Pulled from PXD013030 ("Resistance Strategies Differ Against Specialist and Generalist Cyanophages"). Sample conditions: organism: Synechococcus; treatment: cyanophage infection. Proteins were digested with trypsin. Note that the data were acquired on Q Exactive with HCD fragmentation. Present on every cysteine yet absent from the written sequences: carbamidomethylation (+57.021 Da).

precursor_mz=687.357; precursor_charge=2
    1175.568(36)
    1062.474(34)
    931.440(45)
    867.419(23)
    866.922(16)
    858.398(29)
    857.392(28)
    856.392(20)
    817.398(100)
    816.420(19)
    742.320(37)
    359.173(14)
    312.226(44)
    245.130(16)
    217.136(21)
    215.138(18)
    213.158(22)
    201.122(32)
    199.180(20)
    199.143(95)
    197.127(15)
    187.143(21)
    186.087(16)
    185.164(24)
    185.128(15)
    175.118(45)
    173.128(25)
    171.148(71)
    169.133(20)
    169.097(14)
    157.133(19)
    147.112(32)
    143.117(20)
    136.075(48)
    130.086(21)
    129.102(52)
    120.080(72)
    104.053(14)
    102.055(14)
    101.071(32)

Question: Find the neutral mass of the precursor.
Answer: 1372.699 Da, found by subtracting 1.00728 from the m/z and multiplying the difference by 2.

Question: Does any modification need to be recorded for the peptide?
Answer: No, there is none to report.

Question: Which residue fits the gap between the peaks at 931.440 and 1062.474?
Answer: Measured gap 131.034 versus residue mass 131.040: a match to methionine (M).

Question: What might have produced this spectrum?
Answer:
1) VVLMNPWQQMK (confident, 99%)

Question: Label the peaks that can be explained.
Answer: imm Q 101.07, imm M 104.05, y1-H2O 129.10, y1-NH3 130.09, y1 147.11, a2 171.15, b2 199.14, b3 312.23, internal LMN 359.17, y6 817.40, y7 931.44, y8 1062.47, y9 1175.57

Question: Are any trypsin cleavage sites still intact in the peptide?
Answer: No missed cleavages.

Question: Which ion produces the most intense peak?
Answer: Ion: y6. m/z: 817.398. Corresponds to the last 6 residues (PWQQMK), charge 1+.

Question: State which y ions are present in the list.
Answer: y1, y6, y7, y8 and y9.

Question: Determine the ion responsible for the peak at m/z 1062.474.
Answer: For m/z 1062.474, the assignment is y8: the last 8 residues (MNPWQQMK), charge 1+.